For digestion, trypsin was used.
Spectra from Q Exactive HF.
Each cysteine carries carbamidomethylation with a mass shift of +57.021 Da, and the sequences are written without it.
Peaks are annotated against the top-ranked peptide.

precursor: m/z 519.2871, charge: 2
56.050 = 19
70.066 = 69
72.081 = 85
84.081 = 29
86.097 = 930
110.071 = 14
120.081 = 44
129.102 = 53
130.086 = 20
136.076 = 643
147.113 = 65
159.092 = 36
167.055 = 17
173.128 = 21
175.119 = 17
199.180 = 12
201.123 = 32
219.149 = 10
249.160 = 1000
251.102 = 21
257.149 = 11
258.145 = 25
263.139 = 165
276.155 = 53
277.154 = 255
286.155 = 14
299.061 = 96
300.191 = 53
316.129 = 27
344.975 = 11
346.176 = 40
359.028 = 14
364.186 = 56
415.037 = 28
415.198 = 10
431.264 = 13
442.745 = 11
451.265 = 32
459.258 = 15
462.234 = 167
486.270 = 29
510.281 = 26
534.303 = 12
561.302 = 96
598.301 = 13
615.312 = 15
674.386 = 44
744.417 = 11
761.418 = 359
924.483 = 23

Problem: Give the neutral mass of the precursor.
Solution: The m/z less the proton mass (1.00728), all multiplied by 2, is 1036.560 Da.

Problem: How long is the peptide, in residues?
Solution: It has 8 residues.

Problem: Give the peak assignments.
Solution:
- 249.16: a2
- 86.10: imm L/I
- 136.08: imm Y
- 761.42: y6
- 277.15: b2
- 462.23: y3
- 561.30: y4
- 72.08: imm V
- 147.11: y1
- 364.19: b3
- 276.16: y2
- 129.10: y1-H2O
- 300.19: internal SLV
- 674.39: y5
- 346.18: b3-H2O
- 159.09: imm W
- 201.12: internal SL
- 84.08: imm K-NH3
- 486.27: internal SLVW
- 316.13: internal WE
- 510.28: p-H2O++
- 258.15: y2-H2O
- 924.48: y7
- 173.13: internal SL-CO
- 251.10: internal YS
- 130.09: y1-NH3
- 459.26: b4-H2O
- 286.16: internal VW
- 415.20: internal VWE

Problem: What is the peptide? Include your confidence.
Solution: LYSLVWEK
Conf.: confident, 99%
Close rivals: none

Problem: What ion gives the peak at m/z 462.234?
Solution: For m/z 462.234, the assignment is y3: the last 3 residues (WEK), charge 1+.